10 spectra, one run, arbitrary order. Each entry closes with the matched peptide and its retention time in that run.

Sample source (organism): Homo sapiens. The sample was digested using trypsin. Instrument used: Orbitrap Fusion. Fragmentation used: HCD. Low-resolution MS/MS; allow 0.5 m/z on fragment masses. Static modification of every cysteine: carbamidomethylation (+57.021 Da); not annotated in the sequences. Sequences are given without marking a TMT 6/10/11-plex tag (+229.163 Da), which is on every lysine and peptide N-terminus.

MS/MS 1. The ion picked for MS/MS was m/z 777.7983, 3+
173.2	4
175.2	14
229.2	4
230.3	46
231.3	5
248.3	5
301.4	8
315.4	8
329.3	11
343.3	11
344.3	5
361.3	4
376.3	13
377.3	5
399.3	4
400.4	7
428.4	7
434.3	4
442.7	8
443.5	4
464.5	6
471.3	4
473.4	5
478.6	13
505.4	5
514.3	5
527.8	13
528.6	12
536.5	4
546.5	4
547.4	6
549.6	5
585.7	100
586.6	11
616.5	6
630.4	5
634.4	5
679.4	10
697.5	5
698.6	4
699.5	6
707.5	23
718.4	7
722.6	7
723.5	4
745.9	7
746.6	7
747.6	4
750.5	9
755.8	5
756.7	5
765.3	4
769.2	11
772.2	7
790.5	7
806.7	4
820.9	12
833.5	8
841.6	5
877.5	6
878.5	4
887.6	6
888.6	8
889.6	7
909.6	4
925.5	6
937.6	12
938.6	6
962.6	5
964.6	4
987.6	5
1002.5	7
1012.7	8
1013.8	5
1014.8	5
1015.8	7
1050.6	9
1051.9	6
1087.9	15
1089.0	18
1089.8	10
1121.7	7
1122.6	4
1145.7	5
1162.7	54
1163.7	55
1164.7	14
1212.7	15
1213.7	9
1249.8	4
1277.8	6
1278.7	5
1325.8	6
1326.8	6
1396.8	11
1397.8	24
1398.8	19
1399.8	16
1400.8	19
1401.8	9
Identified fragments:
* 175.2 = y1 +R
* 964.6 = y9
* 1162.7 = y11 +PT
* 1277.8 = y12 +D
* 329.3 = b1 +V
* 428.4 = b2 +V
* 478.6 = b5++ +VKA
* 585.7 = b7++ +VD
* 756.7 = b11++
* 820.9 = b12++ +Q
* 301.4 = a1
* 400.4 = a2
* 1278.7 = y12 isotope
Likeliest peptide: VVVKAVDPTSGQLYGLAR
Est. probability: 0.99
Eluted at 80.8 min

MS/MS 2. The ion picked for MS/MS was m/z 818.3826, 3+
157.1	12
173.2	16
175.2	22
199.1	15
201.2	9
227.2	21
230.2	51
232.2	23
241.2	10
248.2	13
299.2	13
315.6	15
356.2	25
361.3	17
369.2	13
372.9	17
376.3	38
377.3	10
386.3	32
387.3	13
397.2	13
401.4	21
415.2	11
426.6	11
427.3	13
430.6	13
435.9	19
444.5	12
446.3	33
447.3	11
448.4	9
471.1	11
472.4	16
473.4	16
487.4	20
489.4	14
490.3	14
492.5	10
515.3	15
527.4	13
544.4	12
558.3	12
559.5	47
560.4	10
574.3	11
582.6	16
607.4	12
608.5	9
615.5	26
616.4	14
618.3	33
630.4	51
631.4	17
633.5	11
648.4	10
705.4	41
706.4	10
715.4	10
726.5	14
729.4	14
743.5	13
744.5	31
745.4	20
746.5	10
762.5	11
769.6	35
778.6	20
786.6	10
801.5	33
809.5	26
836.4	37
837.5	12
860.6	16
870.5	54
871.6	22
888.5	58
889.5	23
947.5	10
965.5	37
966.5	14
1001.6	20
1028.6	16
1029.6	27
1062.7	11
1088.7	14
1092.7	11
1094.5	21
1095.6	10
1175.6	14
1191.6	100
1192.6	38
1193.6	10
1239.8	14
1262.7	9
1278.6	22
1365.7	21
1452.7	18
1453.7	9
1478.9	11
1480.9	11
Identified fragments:
* 175.2 = y1 +R
* 232.2 = y2 +G
* 361.3 = y3 +E
* 490.3 = y4 +E
* 618.3 = y6 +GA
* 705.4 = y7 +S
* 836.4 = y8 +M
* 965.5 = y9 +E
* 1094.5 = y10 +E
* 1191.6 = y11 +P
* 1278.6 = y12 +S
* 1365.7 = y13 +S
* 1452.7 = y14 +S
* 446.3 = b2 +TD
* 559.5 = b3 +L
* 630.4 = b4 +A
* 744.5 = b5 +N
* 801.5 = b6 +G
* 888.5 = b7 +S
* 1001.6 = b8 +L
* 1088.7 = b9 +S
* 1175.6 = b10 +S
* 1262.7 = b11 +S
* 809.5 = b14++ +PEE
* 726.5 = b5-H2O
* 870.5 = b7-H2O
* 860.6 = a7
* 447.3 = b2 isotope
* 560.4 = b3 isotope
* 631.4 = b4 isotope
* 706.4 = y7 isotope
* 837.5 = y8 isotope
* 889.5 = b7 isotope
* 966.5 = y9 isotope
* 1095.6 = y10 isotope
* 1192.6 = y11 isotope
* 1453.7 = y14 isotope
Likeliest peptide: TDLANGSLSSSPEEMSGAEEGR
Est. probability: 0.99
Eluted at 57.4 min

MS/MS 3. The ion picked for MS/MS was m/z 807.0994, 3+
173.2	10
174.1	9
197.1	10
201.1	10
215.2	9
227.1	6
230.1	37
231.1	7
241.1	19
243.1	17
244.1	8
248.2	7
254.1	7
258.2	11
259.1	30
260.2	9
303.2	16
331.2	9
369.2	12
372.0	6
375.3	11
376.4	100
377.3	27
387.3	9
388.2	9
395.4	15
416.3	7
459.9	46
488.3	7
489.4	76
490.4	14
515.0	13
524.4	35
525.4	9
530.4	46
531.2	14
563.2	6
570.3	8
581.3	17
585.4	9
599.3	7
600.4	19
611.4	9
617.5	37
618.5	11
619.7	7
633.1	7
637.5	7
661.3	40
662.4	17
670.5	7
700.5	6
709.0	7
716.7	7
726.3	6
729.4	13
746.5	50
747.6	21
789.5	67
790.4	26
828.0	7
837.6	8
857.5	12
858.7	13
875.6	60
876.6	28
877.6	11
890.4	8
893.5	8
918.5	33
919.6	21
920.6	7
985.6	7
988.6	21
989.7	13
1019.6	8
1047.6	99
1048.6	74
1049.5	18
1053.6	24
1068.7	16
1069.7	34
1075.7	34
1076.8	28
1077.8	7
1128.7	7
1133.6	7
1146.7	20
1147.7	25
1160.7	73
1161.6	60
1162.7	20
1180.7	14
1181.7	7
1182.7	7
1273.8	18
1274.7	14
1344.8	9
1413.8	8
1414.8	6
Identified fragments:
* 376.4 = y1 +K
* 489.4 = y2 +L
* 617.5 = y3 +Q
* 746.5 = y4 +E
* 875.6 = y5 +E
* 988.6 = y6 +L
* 1075.7 = y7 +S
* 1146.7 = y8 +A
* 530.4 = b3 +NAD
* 661.3 = b4 +M
* 789.5 = b5 +Q
* 918.5 = b6 +E
* 459.9 = b6++
* 1047.6 = b7 +E
* 524.4 = b7++
* 1160.7 = b8 +L
* 1273.8 = b9 +I
* 637.5 = b9++
* 1344.8 = b10 +A
* 837.6 = b13++ +SLE
* 1128.7 = y8-H2O
* 387.3 = a2
* 1019.6 = a7
* 377.3 = y1 isotope
* 490.4 = y2 isotope
* 531.2 = b3 isotope
* 618.5 = y3 isotope
* 662.4 = b4 isotope
* 747.6 = y4 isotope
* 790.4 = b5 isotope
* 876.6 = y5 isotope
* 919.6 = b6 isotope
* 989.7 = y6 isotope
* 1048.6 = b7 isotope
* 1076.8 = y7 isotope
* 1161.6 = b8 isotope
* 1274.7 = b9 isotope
Likeliest peptide: NADMQEELIASLEEQLK
Est. probability: 0.99
Eluted at 140.7 min

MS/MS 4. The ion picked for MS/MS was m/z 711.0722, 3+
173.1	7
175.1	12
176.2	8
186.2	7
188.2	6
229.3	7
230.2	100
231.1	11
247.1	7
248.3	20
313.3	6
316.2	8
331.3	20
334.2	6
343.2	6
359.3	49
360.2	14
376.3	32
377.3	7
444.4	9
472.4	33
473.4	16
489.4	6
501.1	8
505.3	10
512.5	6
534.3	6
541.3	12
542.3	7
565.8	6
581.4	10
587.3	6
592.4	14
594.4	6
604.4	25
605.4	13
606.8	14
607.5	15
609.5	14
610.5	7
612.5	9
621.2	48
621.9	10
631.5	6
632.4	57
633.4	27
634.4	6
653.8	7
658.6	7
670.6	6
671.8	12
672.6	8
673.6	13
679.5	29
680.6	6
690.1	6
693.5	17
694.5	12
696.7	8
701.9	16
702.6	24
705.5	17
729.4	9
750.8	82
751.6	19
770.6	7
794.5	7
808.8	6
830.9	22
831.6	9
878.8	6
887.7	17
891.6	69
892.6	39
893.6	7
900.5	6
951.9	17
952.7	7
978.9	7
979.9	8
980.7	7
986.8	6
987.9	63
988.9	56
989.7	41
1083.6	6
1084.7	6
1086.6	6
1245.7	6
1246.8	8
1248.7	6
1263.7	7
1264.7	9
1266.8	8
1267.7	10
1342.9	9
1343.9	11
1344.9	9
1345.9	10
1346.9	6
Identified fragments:
* 376.3 = y1 +K
* 505.3 = y2 +E
* 592.4 = y3 +S
* 693.5 = y4 +T
* 794.5 = y5 +T
* 891.6 = y6 +P
* 1248.7 = y7 +K
* 701.9 = y9++ +PG
* 750.8 = y10++ +P
* 830.9 = y11++ +C
* 359.3 = b1 +E
* 472.4 = b2 +L
* 632.4 = b3 +C
* 729.4 = b4 +P
* 621.2 = b7++ +PGK
* 770.6 = b10++ +PTT
* 331.3 = a1
* 444.4 = a2
* 604.4 = a3
* 360.2 = b1 isotope
* 377.3 = y1 isotope
* 633.4 = b3 isotope
* 892.6 = y6 isotope
Likeliest peptide: ELCPPGKPTTSEK
Est. probability: 0.99
Eluted at 37.1 min

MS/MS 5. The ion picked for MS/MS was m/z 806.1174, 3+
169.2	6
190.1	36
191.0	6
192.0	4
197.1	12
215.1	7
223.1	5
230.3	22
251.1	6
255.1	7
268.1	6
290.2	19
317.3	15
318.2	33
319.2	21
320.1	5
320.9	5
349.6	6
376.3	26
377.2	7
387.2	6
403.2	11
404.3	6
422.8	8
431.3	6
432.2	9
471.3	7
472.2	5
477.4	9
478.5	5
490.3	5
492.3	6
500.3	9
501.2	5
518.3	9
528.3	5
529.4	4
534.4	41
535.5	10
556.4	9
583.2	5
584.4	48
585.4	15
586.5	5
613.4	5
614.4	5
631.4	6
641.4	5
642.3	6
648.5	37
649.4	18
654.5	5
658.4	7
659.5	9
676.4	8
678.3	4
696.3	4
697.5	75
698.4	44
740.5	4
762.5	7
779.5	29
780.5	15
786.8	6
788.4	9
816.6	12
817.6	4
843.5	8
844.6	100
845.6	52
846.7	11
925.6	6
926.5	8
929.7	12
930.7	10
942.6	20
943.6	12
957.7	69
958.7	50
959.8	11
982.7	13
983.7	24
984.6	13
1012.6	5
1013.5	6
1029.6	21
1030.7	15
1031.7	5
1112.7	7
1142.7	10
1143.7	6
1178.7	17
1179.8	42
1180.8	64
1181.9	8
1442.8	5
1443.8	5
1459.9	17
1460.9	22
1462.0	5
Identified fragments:
* 376.3 = y1 +K
* 477.4 = y2 +T
* 534.4 = y3 +G
* 648.5 = y4 +N
* 779.5 = y5 +M
* 942.6 = y6 +Y
* 1029.6 = y7 +S
* 1142.7 = y8 +L
* 1459.9 = y11 +PGY
* 317.3 = b1 +S
* 471.3 = b3 +PG
* 584.4 = b4 +I
* 697.5 = b5 +I
* 844.6 = b6 +F
* 957.7 = b7 +I
* 762.5 = y5-NH3
* 925.6 = y6-NH3
* 1442.8 = y11-NH3
* 816.6 = a6
* 929.7 = a7
* 556.4 = b9++ or a4
* 377.2 = y1 isotope
* 535.5 = y3 isotope
* 585.4 = b4 isotope
* 649.4 = y4 isotope
* 698.4 = b5 isotope
* 780.5 = y5 isotope
* 845.6 = b6 isotope
* 943.6 = y6 isotope
* 958.7 = b7 isotope
* 1030.7 = y7 isotope
* 1143.7 = y8 isotope
* 1443.8 = y11-NH3 isotope
Likeliest peptide: SPGIIFIPGYLSYMNGTK
Est. probability: 0.99
Eluted at 138.8 min

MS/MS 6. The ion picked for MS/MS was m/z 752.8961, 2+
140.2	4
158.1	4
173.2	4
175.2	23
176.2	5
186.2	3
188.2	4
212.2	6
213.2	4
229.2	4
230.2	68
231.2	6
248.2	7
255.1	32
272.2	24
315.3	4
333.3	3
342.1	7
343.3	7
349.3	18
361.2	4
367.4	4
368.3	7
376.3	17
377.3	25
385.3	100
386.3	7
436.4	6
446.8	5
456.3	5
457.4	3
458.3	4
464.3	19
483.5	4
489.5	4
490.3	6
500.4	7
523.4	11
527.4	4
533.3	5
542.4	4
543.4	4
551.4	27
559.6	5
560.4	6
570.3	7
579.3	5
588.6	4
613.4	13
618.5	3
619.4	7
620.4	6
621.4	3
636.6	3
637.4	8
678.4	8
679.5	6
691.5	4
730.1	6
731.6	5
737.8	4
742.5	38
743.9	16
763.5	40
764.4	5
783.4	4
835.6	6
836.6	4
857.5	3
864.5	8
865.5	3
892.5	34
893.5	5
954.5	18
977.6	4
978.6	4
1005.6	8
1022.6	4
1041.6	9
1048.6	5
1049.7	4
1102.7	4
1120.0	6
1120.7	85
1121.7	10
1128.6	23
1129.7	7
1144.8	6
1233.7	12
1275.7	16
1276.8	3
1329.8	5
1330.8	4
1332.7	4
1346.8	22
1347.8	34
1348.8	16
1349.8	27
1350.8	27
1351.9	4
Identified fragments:
* 175.2 = y1 +R
* 272.2 = y2 +P
* 385.3 = y3 +L
* 500.4 = y4 +D
* 613.4 = y5 +I
* 742.5 = y6 +E
* 857.5 = y7 +D
* 954.5 = y8 +P
* 1041.6 = y9 +S
* 1128.6 = y10 +S
* 377.3 = b1 +F
* 464.3 = b2 +S
* 551.4 = b3 +S
* 763.5 = b5 +PD
* 892.5 = b6 +E
* 1005.6 = b7 +I
* 1120.7 = b8 +D
* 1233.7 = b9 +L
* 158.1 = y1-NH3
* 367.4 = y3-H2O
* 368.3 = y3-NH3
* 533.3 = b3-H2O
* 1102.7 = b8-H2O
* 349.3 = a1
* 436.4 = a2
* 523.4 = a3
* 864.5 = a6
* 977.6 = a7
* 743.9 = precursor-H2O++
* 386.3 = y3 isotope
* 764.4 = b5 isotope
* 893.5 = b6 isotope
* 1121.7 = b8 isotope
* 1129.7 = y10 isotope
Likeliest peptide: FSSPDEIDLPR
Est. probability: 0.99
Eluted at 70.3 min

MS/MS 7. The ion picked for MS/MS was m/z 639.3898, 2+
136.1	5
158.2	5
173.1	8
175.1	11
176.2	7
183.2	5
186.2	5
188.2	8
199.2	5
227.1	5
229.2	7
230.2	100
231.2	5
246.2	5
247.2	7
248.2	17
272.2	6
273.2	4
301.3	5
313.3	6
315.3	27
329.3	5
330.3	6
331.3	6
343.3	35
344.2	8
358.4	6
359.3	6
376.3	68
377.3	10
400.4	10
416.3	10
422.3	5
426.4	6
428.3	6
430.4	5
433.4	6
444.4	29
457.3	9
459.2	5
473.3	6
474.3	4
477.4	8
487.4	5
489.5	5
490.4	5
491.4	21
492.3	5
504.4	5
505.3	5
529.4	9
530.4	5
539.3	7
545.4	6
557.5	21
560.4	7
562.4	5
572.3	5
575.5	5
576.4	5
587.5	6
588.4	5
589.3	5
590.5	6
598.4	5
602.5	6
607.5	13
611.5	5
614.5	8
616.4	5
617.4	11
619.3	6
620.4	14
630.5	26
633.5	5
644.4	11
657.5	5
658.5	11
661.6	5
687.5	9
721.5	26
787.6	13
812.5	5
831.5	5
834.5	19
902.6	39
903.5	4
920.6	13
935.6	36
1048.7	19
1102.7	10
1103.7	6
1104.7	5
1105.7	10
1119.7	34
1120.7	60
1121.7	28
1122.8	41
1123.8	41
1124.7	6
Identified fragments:
* 376.3 = y1 +K
* 491.4 = y2 +D
* 620.4 = y3 +E
* 721.5 = y4 +T
* 834.5 = y5 +L
* 935.6 = y6 +T
* 343.3 = b1 +L
* 444.4 = b2 +T
* 557.5 = b3 +L
* 658.5 = b4 +T
* 787.6 = b5 +E
* 902.6 = b6 +D
* 358.4 = y1-H2O
* 473.3 = y2-H2O
* 602.5 = y3-H2O
* 426.4 = b2-H2O
* 315.3 = a1
* 416.3 = a2
* 529.4 = a3
* 377.3 = y1 isotope
* 492.3 = y2 isotope
* 903.5 = b6 isotope
Likeliest peptide: LTLTEDK
Est. probability: 0.99
Eluted at 47.5 min

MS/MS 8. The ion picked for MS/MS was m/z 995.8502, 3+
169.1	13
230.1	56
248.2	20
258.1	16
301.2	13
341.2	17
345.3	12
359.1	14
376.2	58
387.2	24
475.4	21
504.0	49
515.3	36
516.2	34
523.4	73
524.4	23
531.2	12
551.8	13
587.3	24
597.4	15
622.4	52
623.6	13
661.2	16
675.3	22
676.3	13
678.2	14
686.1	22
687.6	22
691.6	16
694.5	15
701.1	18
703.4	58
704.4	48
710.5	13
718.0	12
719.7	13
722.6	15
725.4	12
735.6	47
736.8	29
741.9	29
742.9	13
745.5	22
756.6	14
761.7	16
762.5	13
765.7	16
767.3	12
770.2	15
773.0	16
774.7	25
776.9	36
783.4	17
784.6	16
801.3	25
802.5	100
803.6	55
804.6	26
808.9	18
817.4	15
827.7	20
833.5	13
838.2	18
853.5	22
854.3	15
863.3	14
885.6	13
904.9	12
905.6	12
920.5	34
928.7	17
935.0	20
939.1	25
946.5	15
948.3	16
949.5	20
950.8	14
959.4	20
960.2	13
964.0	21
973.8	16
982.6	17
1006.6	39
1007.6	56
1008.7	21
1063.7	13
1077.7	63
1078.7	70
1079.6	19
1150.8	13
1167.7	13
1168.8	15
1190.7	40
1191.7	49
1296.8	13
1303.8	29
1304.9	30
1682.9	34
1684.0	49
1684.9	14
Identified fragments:
* 376.2 = y1 +K
* 523.4 = y2 +F
* 622.4 = y3 +V
* 735.6 = y4 +L
* 920.5 = y6 +GQ
* 1007.6 = y7 +S
* 1167.7 = y8 +C
* 1296.8 = y9 +E
* 1682.9 = y12 +PCE
* 515.3 = b3 +VAD
* 703.4 = b5 +GM
* 802.5 = b6 +V
* 949.5 = b7 +F
* 1006.6 = b8 +G
* 504.0 = b8++
* 1077.7 = b9 +A
* 1190.7 = b10 +L
* 1303.8 = b11 +L
* 701.1 = b12++ +P
* 301.2 = a1
* 524.4 = y2 isotope
* 736.8 = y4 isotope
* 803.6 = b6 isotope
* 1008.7 = y7 isotope
* 1304.9 = b11 isotope
Likeliest peptide: VADGMVFGALLPCEECSGQLVFK
Est. probability: 0.99
Eluted at 148.3 min

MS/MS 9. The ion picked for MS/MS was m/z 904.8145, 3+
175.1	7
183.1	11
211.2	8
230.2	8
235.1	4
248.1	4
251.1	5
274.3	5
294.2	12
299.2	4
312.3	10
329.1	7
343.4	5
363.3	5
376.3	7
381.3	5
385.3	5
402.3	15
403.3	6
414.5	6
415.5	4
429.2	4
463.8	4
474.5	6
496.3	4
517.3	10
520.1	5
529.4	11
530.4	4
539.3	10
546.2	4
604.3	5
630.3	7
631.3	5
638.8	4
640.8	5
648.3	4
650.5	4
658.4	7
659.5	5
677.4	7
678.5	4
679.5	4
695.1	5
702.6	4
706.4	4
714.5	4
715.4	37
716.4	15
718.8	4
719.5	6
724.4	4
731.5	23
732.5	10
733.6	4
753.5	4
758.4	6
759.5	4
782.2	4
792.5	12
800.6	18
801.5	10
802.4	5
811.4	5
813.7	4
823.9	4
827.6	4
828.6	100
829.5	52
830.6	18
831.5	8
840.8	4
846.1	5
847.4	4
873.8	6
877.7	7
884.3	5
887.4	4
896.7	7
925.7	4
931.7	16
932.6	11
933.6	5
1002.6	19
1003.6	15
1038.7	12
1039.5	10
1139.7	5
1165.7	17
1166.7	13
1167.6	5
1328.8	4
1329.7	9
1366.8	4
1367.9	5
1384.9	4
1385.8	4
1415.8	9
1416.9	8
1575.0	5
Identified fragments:
* 274.3 = y2 +VR
* 402.3 = y3 +Q
* 517.3 = y4 +D
* 731.5 = y6 +TL
* 830.6 = y7 +V
* 931.7 = y8 +T
* 1002.6 = y9 +A
* 1165.7 = y10 +Y
* 1328.8 = y11 +Y
* 1415.8 = y12 +S
* 414.5 = b2 +AL
* 529.4 = b3 +D
* 658.4 = b4 +E
* 715.4 = b5 +G
* 828.6 = b6 +I
* 925.7 = b7 +P
* 1038.7 = b8 +I
* 1139.7 = b9 +T
* 1384.9 = b12 +SAS
* 1366.8 = b12-H2O
* 800.6 = a6
* 530.4 = b3 isotope
* 716.4 = b5 isotope
* 732.5 = y6 isotope
* 829.5 = b6 isotope
* 831.5 = y7 isotope
* 932.6 = y8 isotope
* 1003.6 = y9 isotope
* 1039.5 = b8 isotope
* 1166.7 = y10 isotope
* 1385.8 = b12 isotope
* 1416.9 = y12 isotope
Likeliest peptide: ALDEGIPITSASYYATVTLDQVR
Est. probability: 0.99
Eluted at 132.0 min

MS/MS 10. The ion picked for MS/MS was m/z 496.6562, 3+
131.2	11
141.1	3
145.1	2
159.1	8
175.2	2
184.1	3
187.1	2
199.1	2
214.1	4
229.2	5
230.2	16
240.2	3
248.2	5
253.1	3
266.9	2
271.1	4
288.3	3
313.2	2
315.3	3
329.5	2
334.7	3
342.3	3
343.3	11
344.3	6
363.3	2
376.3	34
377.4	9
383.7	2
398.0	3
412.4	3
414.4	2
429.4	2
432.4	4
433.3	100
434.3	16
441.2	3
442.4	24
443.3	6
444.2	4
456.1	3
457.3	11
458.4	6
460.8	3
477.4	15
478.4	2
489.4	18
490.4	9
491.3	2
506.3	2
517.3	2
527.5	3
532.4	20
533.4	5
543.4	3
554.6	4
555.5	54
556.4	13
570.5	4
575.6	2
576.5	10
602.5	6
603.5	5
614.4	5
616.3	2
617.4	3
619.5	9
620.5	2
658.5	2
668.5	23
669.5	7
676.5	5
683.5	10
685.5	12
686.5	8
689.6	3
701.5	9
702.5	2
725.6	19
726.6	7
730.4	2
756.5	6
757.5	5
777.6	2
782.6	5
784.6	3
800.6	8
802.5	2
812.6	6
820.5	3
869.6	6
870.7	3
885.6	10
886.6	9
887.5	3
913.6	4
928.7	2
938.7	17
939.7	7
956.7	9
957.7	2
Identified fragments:
* 376.3 = y1 +K
* 433.3 = y2 +G
* 532.4 = y3 +V
* 619.5 = y4 +S
* 676.5 = y5 +G
* 820.5 = y7 +GS
* 343.3 = b1 +L
* 442.4 = b2 +V
* 555.5 = b3 +L
* 668.5 = b4 +L
* 725.6 = b5 +G
* 812.6 = b6 +S
* 869.6 = b7 +G
* 956.7 = b8 +S
* 938.7 = b8-H2O
* 315.3 = a1
* 414.4 = a2
* 527.5 = a3
* 377.4 = y1 isotope
* 434.3 = y2 isotope
* 443.3 = b2 isotope
* 533.4 = y3 isotope
* 556.4 = b3 isotope
* 620.5 = y4 isotope
* 669.5 = b4 isotope
* 726.6 = b5 isotope
* 870.7 = b7 isotope
* 939.7 = b8-H2O isotope
* 957.7 = b8 isotope
Likeliest peptide: LVLLGSGSVGK
Est. probability: 0.99
Eluted at 81.2 min